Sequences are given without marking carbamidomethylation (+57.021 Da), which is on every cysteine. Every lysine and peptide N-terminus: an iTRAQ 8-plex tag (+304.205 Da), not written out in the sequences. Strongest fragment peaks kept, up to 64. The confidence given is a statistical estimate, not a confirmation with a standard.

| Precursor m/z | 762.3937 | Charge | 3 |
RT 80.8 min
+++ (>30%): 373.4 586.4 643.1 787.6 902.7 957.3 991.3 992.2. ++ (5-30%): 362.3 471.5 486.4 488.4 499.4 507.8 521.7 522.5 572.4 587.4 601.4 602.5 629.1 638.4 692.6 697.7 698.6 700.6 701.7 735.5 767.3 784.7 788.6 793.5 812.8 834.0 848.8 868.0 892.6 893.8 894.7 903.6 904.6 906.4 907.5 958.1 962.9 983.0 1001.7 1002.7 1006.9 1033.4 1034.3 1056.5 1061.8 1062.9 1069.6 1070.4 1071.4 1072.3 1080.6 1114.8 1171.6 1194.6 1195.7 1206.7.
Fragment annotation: nothing assigned
Proposed peptide: unassigned
Measured neutral mass: 2284.159 Da

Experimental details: Biological source: Rattus rattus. Sample details: material: INS-1E insulinoma cells; strain: INS-1E. Proteins were subjected to digestion with trypsin. Fragmentation was carried out by CID, with LTQ Orbitrap Velos as the instrument. Fragment masses are of low resolution, good to about 0.5 m/z.